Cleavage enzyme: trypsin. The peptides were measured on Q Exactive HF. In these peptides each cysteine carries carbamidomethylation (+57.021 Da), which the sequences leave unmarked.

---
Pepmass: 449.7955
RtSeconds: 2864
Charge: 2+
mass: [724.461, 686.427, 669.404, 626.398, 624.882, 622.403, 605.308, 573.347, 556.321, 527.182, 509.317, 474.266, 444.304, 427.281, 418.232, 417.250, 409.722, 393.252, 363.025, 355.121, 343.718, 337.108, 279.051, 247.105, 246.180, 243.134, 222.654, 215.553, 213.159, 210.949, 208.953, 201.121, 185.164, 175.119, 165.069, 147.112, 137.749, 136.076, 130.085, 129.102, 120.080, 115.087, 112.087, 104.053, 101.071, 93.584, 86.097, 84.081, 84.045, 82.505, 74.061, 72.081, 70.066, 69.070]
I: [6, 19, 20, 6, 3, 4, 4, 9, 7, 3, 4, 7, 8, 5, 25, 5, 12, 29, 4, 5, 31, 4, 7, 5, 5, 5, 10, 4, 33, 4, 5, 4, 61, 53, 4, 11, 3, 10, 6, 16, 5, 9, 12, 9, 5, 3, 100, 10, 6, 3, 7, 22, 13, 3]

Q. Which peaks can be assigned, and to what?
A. [(86.097, "imm. L/I"), (185.164, "a2"), (175.119, "y1"), (213.159, "b2"), (343.718, "y5++"), (393.252, "y6++"), (72.081, "imm. V"), (669.404, "y5-NH3"), (686.427, "y5"), (112.087, "imm. R-NH3"), (573.347, "y4"), (444.304, "y3"), (556.321, "y4-NH3"), (84.045, "imm. E-H2O"), (724.461, "b6"), (427.281, "y3-NH3"), (243.134, "int(IE)")]

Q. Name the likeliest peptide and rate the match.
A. IVIEIRR, near certain

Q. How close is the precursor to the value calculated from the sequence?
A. Calculation gives m/z 449.7953, hence an error of +0.5 ppm.

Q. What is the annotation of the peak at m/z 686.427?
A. m/z 686.427 corresponds to y5, i.e. the last 5 residues (IEIRR), charge 1+.

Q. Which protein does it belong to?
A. DNA gyrase subunit A (gyrA, A0ABM5M3A3), residues 303 to 309.